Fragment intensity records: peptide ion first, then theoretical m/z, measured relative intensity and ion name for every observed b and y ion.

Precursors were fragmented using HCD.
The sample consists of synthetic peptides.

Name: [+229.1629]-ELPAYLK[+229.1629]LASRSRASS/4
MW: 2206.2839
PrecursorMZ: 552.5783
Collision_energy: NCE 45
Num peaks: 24
106.050 5 y1
193.082 3 y2
359.213 65 b1
375.696 1 y7(2+)
420.220 4 y4
467.757 3 y9(2+)
468.954 1 y11(3+)
472.297 100 b2
507.252 9 y5
523.309 2 y12(3+)
569.350 10 b3
579.339 17 y14(3+)
596.698 1 b12(3+)
617.033 5 y15(3+)
637.400 18 b7(2+)
640.387 58 b4
693.942 4 b8(2+)
702.928 3 y11(2+)
784.460 3 y12(2+)
803.450 22 b5
819.978 3 y13(2+)
868.504 10 y14(2+)
916.534 6 b6
925.047 2 y15(2+)

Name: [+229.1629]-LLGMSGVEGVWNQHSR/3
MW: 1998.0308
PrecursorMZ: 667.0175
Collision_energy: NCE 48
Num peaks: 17
175.119 38 y1
262.151 18 y2
343.254 78 b1
399.210 10 y3
456.338 48 b2
492.244 2 y8(2+)
513.360 100 b3
527.268 7 y4
641.311 12 y5
644.400 35 b4
731.432 29 b5
788.454 42 b6
827.391 13 y6
887.522 6 b7
983.481 5 y8
1016.565 4 b8
1112.523 3 y9

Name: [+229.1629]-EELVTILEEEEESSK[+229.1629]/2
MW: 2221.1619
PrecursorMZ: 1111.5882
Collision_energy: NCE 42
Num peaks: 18
359.213 37 b1
376.276 18 y1
463.308 15 y2
488.255 100 b2
550.340 19 y3
601.339 64 b3
679.382 8 y4
700.408 34 b4
801.456 25 b5
808.425 5 y5
914.540 5 b6
937.468 4 y6
1027.624 3 b7
1066.510 3 y7
1156.666 1 b8
1195.553 2 y8
1308.637 3 y9
1522.769 1 y11

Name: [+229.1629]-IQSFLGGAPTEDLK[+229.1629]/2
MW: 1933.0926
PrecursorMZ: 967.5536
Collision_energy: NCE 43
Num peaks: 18
343.254 100 b1
376.276 66 y1
471.313 64 b2
489.360 84 y2
558.345 51 b3
604.387 15 y3
705.413 35 b4
733.429 6 y4
818.497 15 b5
834.477 3 y5
875.519 13 b6
931.530 28 y6
932.540 31 b7
1002.567 4 y7
1003.577 13 b8
1059.588 4 y8
1116.610 8 y9
1229.694 3 y10

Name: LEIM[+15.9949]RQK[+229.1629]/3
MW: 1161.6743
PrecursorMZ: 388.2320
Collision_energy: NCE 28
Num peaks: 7
243.134 17 b2
330.721 3 y3(2+)
376.276 6 y1
404.239 16 y4(2+)
460.781 100 y5(2+)
504.334 2 y2
525.302 84 y6(2+)

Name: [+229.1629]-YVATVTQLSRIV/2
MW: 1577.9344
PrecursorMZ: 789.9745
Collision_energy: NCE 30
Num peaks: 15
231.170 22 y2
393.234 100 b1
474.303 12 y4
492.302 64 b2
563.339 42 b3
664.387 30 b4
674.893 34 b10(2+)
763.455 29 b5
816.494 19 y7
864.503 11 b6
915.562 7 y8
992.561 16 b7
1016.610 20 y9
1087.647 27 y10
1186.715 17 y11

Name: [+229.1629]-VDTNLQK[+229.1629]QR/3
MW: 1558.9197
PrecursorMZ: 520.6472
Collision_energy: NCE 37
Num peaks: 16
175.119 100 y1
303.178 5 y2
329.239 12 b1
444.266 59 b2
451.293 6 y5(2+)
545.313 32 b3
558.838 89 y7(2+)
616.351 34 y8(2+)
629.382 28 b7(2+)
659.356 84 b4
693.411 49 b8(2+)
772.440 33 b5
788.494 8 y4
900.499 11 b6
1116.669 7 y7
1231.696 15 y8

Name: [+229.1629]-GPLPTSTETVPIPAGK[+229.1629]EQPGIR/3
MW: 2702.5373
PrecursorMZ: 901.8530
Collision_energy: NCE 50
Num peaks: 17
175.119 11 y1
287.192 32 b1
384.244 14 b2
442.277 12 y4
497.328 100 b3
570.336 6 y5
594.381 2 b4
641.377 2 y10(2+)
695.429 15 b5
699.378 2 y6
782.461 10 b6
883.509 6 b7
1012.551 9 b8
1113.599 4 b9
1184.695 2 y9
1281.748 7 y10
1491.885 3 y12

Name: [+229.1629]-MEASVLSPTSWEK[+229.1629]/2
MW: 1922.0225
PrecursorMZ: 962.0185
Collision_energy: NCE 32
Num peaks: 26
361.211 30 b1
376.276 58 y1
488.769 1 y6(2+)
490.253 54 b2
505.318 29 y2
561.290 38 b3
648.322 60 b4
691.398 22 y3
717.396 1 y11(2+)
747.391 78 b5
778.430 19 y4
860.475 82 b6
879.477 7 y5
947.507 80 b7
976.530 100 y6
1044.560 1 b8
1063.562 72 y7
1145.607 7 b9
1176.646 50 y8
1232.639 6 b10
1275.715 14 y9
1362.747 20 y10
1418.719 4 b11
1433.784 17 y11
1547.761 11 b12
1562.826 12 y12

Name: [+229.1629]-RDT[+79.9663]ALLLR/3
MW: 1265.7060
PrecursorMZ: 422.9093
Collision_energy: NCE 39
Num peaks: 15
175.119 100 y1
193.639 29 b1(2+)
201.147 2 y3(2+)
251.153 76 b2(2+)
257.689 1 y4(2+)
288.203 41 y2
341.660 8 b3(2+)
377.178 4 b4(2+)
386.271 5 b1
401.287 84 y3
433.720 6 b5(2+)
490.262 1 b6(2+)
501.298 2 b2
514.371 45 y4
585.408 31 y5